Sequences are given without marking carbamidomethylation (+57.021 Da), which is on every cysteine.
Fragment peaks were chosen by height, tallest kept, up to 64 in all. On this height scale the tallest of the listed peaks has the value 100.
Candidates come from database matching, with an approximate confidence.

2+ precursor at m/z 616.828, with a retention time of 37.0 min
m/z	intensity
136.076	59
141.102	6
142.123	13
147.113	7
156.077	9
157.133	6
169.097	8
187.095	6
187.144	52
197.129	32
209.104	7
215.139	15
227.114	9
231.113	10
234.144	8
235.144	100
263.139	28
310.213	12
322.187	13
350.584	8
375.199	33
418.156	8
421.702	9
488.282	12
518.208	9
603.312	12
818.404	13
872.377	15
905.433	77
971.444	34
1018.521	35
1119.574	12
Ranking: {"ITLSSQDINNK": "99%"}
Elemental formula: C51H89N15O20
Calculated monoisotopic mass: 1231.6408 Da
Matched intensity: 47%
Backbone bonds with an ion: 8 of 10
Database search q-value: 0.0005
Taxon: Mus musculus
Measured neutral mass: 1231.641 Da
Stretches of unproven order: S5-Q6
Ions assigned:
ion	m/z
y1	147.113
y3	375.199
y4	488.282
y5	603.312
y7	818.404
y8	905.433
y9	1018.521
y10	1119.574
b2	215.139
b2-H2O	197.129
b3-H2O	310.213
a2	187.144
SSQD internal	418.156

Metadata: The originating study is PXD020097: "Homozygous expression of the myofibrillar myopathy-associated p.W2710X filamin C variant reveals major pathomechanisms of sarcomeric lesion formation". The biological material was derived from Mus musculus. The sample: material: soleus muscle fiber sarcoplasm, laser-microdissected; extract: tryptic digest. Digestion of the proteins employed trypsin. Data acquired on Q Exactive.